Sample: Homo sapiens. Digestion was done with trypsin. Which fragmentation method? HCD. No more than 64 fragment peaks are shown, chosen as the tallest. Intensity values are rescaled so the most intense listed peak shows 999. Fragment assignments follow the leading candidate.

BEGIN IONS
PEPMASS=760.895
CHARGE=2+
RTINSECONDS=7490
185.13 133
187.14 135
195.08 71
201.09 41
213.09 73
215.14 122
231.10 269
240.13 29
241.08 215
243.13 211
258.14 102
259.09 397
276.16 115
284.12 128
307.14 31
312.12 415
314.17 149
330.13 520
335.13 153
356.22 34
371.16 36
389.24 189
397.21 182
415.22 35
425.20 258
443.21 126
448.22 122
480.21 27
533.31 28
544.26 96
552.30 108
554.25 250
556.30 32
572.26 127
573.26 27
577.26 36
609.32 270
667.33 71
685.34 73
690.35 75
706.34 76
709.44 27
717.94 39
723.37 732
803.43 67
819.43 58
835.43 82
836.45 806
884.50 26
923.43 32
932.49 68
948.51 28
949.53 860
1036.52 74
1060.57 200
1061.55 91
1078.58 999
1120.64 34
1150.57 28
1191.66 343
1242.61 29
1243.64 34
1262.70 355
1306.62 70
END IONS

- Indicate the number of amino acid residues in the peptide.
  Residue count: 13.

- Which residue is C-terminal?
  Residue: lysine (K).

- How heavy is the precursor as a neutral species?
  It is 1519.775 Da, since (m/z − 1.00728) × 2 gives that value.

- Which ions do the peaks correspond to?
  m/z 276.16: y_2 +Q[+0.9840]K
m/z 389.24: y_3 +I
m/z 552.30: y_4 +Y
m/z 609.32: y_5 +G
m/z 723.37: y_6 +N
m/z 836.45: y_7 +I
m/z 949.53: y_8 +L
m/z 1078.58: y_9 +E
m/z 1191.66: y_10 +L
m/z 1262.70: y_11 +A
m/z 259.09: b_2 +EE
m/z 330.13: b_3 +A
m/z 443.21: b_4 +L
m/z 685.34: b_6 +EL
m/z 258.14: y_2-H2O
m/z 706.34: y_6-NH3
m/z 819.43: y_7-NH3
m/z 1060.57: y_9-H2O
m/z 1061.55: y_9-NH3
m/z 241.08: b_2-H2O
m/z 312.12: b_3-H2O
m/z 425.20: b_4-H2O
m/z 554.25: b_5-H2O
m/z 667.33: b_6-H2O
m/z 231.10: a_2
m/z 415.22: a_4
m/z 185.13: internal AL
m/z 201.09: internal EA
m/z 215.14: internal LE-CO
m/z 243.13: internal LE
m/z 314.17: internal EAL
m/z 335.13: internal NGY
m/z 356.22: internal LEL
m/z 448.22: internal INGY

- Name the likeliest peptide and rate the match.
  EEALELINGYIQ[+0.9840]K
Conf.: 99%

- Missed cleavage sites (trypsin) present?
  Zero missed sites.

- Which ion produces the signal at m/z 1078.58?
  The peak at m/z 1078.58 is the ion y_9, which here means the last 9 residues (ELINGYIQK), charge 1+.

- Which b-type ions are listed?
  b2, b3, b4 and b6.

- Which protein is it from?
  Peptidyl-prolyl cis-trans isomerase NIMA-interacting 1 (PIN1, Q13526), residues 83 to 95.